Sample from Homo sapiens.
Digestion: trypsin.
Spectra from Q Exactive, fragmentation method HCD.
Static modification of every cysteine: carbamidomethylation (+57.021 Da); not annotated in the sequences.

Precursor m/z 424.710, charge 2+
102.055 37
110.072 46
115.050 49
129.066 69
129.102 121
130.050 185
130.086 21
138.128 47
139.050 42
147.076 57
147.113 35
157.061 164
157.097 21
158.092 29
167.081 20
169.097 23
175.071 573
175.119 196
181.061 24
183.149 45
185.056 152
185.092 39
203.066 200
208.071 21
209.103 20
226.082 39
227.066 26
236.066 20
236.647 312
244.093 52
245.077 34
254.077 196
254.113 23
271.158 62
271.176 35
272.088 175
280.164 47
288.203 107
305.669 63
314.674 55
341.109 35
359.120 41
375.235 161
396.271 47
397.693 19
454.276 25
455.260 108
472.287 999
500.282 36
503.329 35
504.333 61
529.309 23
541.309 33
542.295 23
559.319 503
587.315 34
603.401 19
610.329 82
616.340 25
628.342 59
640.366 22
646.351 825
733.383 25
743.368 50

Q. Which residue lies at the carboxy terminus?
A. R (arginine).

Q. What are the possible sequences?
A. DSSSPSLR
Reliability: 99%
Alternatives: none

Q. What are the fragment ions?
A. y1 (175.12); y2 (288.20); y3 (375.24); y4 (472.29); y4++ (236.65); y5 (559.32); y5++ (280.16); y6 (646.35); y7 (733.38); b2 (203.07); y1-NH3 (158.09); y2-NH3 (271.18); y4-H2O (454.28); y4-NH3 (455.26); y5-H2O (541.31); y5-NH3 (542.30); y5-H2O++ (271.16); y6-H2O (628.34); y6-H2O++ (314.67); b2-H2O (185.06); b3-H2O (272.09); b4-H2O (359.12); a2 (175.07); int SP-CO (157.10); int SP-H2O (167.08); int SP (185.09)

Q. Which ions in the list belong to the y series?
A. y1, y2, y3, y4, y5, y6 and y7.